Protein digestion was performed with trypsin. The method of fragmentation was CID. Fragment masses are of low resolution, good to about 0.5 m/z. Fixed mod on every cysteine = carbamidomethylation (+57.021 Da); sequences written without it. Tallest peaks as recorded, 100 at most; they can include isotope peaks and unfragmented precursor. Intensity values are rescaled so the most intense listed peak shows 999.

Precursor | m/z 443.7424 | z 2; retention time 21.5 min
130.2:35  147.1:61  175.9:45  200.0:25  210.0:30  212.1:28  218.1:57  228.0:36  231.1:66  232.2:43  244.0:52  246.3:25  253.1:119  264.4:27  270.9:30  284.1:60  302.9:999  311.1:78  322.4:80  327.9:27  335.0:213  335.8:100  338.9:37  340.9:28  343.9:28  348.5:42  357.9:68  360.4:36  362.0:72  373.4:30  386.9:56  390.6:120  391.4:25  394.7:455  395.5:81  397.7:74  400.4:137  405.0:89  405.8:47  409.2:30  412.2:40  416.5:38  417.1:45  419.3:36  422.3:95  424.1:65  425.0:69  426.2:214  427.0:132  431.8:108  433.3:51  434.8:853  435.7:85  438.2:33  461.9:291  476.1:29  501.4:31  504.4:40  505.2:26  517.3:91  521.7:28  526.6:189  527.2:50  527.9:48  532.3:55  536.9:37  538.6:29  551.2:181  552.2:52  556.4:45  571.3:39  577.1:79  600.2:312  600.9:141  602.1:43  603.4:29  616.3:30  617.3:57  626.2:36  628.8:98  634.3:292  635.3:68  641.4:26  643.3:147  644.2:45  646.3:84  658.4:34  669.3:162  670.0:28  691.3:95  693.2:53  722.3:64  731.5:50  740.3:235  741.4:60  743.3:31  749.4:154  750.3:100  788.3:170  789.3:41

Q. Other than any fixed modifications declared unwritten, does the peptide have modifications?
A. Modifications to report: none.

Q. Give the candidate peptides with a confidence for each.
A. HDGVFIAK (0.99)

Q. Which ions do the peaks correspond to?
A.
- y1, 147.1
- y2, 218.1
- b2, 253.1
- b4, 409.2
- precursor-H2O++, 434.8
- y6-NH3, 617.3
- y6, 634.3
- y6 M+1, 635.3
- b6, 669.3
- b7-H2O, 722.3
- b7, 740.3
- b7 M+1, 741.4
- y7, 749.4

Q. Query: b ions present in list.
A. b2, b4, b6 and b7.

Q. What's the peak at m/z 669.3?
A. The signal at m/z 669.3 corresponds to b6, namely the first 6 residues (HDGVFI), charge 1+.

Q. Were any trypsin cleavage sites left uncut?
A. No missed cleavages.

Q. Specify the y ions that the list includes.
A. y1, y2, y6 and y7.